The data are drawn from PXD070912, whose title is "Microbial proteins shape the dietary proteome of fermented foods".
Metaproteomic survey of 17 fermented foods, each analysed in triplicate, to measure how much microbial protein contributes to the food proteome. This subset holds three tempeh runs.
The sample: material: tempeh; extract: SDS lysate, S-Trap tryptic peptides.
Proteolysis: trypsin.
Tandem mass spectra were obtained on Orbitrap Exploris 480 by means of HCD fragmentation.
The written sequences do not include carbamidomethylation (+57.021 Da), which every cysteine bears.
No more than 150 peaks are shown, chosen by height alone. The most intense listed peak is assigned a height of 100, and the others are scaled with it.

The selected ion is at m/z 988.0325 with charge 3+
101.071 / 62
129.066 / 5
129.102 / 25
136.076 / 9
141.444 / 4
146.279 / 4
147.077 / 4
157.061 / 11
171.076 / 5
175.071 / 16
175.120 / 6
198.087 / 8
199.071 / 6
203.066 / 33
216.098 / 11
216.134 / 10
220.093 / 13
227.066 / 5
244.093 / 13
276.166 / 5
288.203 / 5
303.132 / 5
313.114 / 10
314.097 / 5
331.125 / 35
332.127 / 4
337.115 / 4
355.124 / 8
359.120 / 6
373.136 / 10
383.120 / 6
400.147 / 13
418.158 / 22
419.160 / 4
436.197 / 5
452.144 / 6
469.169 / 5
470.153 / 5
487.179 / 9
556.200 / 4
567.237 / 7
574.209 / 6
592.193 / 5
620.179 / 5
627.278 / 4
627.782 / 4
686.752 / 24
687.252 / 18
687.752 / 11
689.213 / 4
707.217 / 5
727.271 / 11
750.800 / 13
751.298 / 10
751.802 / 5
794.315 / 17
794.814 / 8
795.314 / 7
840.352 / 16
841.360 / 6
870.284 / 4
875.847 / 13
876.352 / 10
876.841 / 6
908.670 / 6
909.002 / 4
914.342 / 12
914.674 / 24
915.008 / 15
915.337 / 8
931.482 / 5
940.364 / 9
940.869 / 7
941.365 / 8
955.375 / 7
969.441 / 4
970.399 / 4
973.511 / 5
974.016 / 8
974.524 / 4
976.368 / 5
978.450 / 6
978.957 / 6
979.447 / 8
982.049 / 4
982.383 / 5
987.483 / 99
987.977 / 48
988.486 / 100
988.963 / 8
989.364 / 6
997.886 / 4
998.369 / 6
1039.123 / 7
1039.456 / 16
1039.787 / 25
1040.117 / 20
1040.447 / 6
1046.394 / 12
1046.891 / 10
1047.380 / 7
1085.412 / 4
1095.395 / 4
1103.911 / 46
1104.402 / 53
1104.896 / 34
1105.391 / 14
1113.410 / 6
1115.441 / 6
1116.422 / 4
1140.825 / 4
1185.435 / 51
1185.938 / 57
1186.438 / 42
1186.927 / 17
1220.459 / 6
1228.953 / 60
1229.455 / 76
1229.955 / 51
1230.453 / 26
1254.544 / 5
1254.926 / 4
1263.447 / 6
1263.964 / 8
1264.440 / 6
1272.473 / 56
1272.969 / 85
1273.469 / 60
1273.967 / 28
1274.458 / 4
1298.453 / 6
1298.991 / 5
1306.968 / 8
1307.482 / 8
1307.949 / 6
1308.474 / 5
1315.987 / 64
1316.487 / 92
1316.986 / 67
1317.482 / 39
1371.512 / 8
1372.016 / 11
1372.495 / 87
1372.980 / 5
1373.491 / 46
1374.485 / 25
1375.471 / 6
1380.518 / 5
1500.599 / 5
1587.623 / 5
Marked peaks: no ion series assigned
Candidates, best first: no peptide assigned